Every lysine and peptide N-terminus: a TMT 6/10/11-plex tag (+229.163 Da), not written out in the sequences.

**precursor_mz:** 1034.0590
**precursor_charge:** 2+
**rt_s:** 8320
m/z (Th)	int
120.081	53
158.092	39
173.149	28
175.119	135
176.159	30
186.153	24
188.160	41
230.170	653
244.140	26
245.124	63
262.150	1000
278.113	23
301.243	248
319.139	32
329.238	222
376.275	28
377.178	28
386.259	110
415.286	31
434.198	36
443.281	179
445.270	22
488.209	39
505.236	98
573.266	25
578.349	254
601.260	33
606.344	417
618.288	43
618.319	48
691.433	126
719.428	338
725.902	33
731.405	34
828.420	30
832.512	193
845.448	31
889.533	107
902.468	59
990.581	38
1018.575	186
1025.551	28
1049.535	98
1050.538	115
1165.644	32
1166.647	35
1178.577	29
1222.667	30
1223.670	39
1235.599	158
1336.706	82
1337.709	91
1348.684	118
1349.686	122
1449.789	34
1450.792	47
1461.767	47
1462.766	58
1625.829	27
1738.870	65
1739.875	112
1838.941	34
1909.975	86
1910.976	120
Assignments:
120.08,imm F
158.09,y1-NH3
175.12,y1
230.17,intact tag
244.14,y2-H2O
245.12,y2-NH3
262.15,y2
278.11,int. GGY
301.24,a1
319.14,int. FGN
329.24,b1
377.18,y3
386.26,b2
415.29,a3
434.20,y4
443.28,b3
488.21,y5-NH3
505.24,y5
578.35,a4
606.34,b4
618.32,y6
691.43,a5
719.43,b5
731.41,y7
828.42,y8-NH3
832.51,b6
845.45,y8
889.53,b7
902.47,y9
990.58,a8
1018.58,b8
1025.55,parent-NH3++
1049.54,y10
1050.54,y10 isotope
1165.64,b9
1166.65,b9 isotope
1178.58,y11
1222.67,b10
1223.67,b10 isotope
1235.60,y12
1336.71,b11
1337.71,b11 isotope
1348.68,y13
1349.69,y13 isotope
1449.79,b12
1450.79,b12 isotope
1461.77,y14
1462.77,y14 isotope
1738.87,y17
1739.88,y17 isotope
First choice: VGGYILGEFGNLIAGDSR - 0.99
Modifications: only the fixed ones
Formula: C90[13C]4H148N23[15N]O28
Calculated mass: 2066.0999 Da
Precursor mass error: +1.7 ppm
Explained intensity: 92%
Stretches of unproven order: none

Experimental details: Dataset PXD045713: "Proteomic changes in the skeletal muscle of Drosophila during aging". Organism(s): Drosophila melanogaster. Protein cleavage by trypsin. Peptides were fragmented with HCD and the spectra were recorded on Orbitrap Fusion.